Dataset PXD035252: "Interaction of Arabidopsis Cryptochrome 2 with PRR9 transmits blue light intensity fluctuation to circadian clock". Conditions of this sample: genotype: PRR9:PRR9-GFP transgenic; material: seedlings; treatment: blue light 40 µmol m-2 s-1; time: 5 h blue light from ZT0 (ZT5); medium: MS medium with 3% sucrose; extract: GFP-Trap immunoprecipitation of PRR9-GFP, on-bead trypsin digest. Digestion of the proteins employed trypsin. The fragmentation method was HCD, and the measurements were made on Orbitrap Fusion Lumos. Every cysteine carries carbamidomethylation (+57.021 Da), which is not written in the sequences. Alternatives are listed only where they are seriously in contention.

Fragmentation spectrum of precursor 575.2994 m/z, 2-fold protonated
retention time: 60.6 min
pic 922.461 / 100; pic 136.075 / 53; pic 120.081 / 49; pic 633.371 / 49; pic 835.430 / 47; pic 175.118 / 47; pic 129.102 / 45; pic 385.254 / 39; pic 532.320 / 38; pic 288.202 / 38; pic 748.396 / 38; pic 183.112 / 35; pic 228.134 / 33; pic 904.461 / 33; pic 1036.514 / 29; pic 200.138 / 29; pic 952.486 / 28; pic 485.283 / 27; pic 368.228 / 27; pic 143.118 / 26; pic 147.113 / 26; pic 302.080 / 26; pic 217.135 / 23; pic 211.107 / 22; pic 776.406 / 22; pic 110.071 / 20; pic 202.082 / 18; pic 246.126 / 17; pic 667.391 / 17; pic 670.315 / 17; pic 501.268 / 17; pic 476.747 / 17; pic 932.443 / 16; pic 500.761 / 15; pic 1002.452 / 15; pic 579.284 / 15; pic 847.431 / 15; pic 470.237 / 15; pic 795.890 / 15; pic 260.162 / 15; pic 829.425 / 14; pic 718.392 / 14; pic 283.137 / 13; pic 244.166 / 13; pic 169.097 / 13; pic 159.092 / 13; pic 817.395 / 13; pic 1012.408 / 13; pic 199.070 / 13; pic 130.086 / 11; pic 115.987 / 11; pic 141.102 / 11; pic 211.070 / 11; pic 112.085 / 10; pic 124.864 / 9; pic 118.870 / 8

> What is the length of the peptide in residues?
The peptide has 10 residues.

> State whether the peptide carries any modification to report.
Negative.

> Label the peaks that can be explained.
922.46 is y8+; 120.08 is immonium F; 633.37 is y5+; 835.43 is y7+; 175.12 is y1+; 385.25 is y3+; 532.32 is y4+; 288.20 is y2+; 748.40 is y6+; 228.13 is b2+; 200.14 is a2+; 368.23 is y3-NH3+; 211.11 is b2-NH3+; 202.08 is int(NS); 112.09 is immonium R-NH3

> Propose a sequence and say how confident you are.
LNSSDTFPLR [99%]

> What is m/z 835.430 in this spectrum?
m/z 835.430 corresponds to y7+, i.e. the last 7 residues (SDTFPLR), charge 1+.